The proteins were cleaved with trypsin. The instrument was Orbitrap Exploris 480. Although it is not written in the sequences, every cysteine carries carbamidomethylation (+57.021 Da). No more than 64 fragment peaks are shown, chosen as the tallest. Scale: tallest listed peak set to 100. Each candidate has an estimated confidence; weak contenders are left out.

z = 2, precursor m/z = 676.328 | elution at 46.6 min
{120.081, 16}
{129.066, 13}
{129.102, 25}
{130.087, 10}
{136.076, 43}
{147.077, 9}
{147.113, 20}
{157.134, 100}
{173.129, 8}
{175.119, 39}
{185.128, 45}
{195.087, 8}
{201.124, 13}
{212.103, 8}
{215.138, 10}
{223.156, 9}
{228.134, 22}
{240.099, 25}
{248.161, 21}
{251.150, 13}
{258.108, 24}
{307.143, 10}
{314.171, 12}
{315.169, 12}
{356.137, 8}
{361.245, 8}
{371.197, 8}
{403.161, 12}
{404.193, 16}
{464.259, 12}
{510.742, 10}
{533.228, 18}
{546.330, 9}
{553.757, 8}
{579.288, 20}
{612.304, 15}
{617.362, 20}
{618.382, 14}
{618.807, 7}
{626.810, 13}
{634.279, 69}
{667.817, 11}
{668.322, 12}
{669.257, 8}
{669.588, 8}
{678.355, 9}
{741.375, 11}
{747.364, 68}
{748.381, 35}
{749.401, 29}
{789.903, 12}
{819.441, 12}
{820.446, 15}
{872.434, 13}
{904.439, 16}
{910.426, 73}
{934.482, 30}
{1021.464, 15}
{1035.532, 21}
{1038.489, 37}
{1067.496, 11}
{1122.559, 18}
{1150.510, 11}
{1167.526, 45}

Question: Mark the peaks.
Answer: 157.134 (a2), 910.426 (y7), 634.279 (y5), 747.364 (y6), 1167.526 (y9), 185.128 (b2), 136.076 (imm. Y), 175.119 (y1), 1038.489 (y8), 240.099 (internal EQ-H2O), 258.108 (internal EQ), 533.228 (y4), 404.193 (y3), 1021.464 (y8-NH3), 314.171 (b3), 668.322 (prec-NH3 2+ M+1), 1150.510 (y9-NH3), 667.817 (prec-NH3 2+), 215.138 (internal LT), 510.742 (y8-H2O 2+)

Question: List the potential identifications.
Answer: AIEQYLTENDR
Reliability: 99%
Another precursor seems to contribute: GGLSTNAMANAITK/2 at m/z 674.85, with 147.113 (y1), 228.134 (b3), 248.161 (y2), 315.169 (b4), 361.245 (y3), 617.362 (y6), 819.441 (y8)